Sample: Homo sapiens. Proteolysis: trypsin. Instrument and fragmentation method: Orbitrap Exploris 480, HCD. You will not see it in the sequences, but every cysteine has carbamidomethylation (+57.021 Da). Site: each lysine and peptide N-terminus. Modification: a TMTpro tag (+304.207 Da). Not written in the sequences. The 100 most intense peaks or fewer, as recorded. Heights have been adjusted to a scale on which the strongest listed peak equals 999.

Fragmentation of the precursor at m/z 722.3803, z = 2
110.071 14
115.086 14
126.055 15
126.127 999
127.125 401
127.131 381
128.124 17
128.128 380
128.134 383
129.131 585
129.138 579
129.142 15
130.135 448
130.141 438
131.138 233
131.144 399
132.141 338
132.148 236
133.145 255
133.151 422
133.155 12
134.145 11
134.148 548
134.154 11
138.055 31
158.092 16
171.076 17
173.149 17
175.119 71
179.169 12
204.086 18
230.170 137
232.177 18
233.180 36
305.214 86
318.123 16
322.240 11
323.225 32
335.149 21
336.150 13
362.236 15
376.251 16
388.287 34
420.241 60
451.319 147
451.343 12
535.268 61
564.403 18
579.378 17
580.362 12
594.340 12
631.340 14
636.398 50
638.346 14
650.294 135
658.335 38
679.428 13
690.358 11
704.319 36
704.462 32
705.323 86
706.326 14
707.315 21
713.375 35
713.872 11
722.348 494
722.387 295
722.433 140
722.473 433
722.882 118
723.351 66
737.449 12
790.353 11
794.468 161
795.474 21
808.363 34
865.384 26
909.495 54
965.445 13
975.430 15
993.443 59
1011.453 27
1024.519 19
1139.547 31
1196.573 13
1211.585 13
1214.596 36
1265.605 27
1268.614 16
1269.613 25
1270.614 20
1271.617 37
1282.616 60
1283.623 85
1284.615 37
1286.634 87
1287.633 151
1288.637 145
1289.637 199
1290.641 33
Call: DDDGTGQK (99%)
Modifications: only the fixed ones
Calculated mass: 1442.7498 Da
Matched intensity: 70%
Bonds covered: 7 of 7
Protein match: Gelsolin (GSN, P06396)
Termini: one end was not made by the enzyme
Residues whose order the peaks leave open: none
What each peak is: 126.127 [tag reporter], 129.131 [tag reporter], 129.138 [tag reporter], 134.148 [tag reporter], 130.135 [tag reporter], 130.141 [tag reporter], 133.151 [tag reporter], 127.125 [tag reporter], 131.144 [tag reporter], 128.134 [tag reporter], 127.131 [tag reporter], 128.128 [tag reporter], 132.141 [tag reporter], 133.145 [tag reporter], 132.148 [tag reporter], 131.138 [tag reporter], 794.468 [y5], 451.319 [y1], 650.294 [b3], 305.214 [tag ion], 535.268 [b2], 420.241 [b1], 993.443 [b7], 909.495 [y6], 636.398 [y3], 713.375 [prec-H2O^2], 808.363 [b5], 865.384 [b6], 795.474 [y5 M+1], 707.315 [b4], 1024.519 [y7], 579.378 [y2], 128.124 [tag reporter], 975.430 [b7-H2O], 129.142 [tag reporter], 965.445 [a7], 737.449 [y4], 133.155 [tag reporter], 790.353 [b5-H2O], 713.872 [prec-H2O^2 M+1], 134.145 [tag reporter], 134.154 [tag reporter]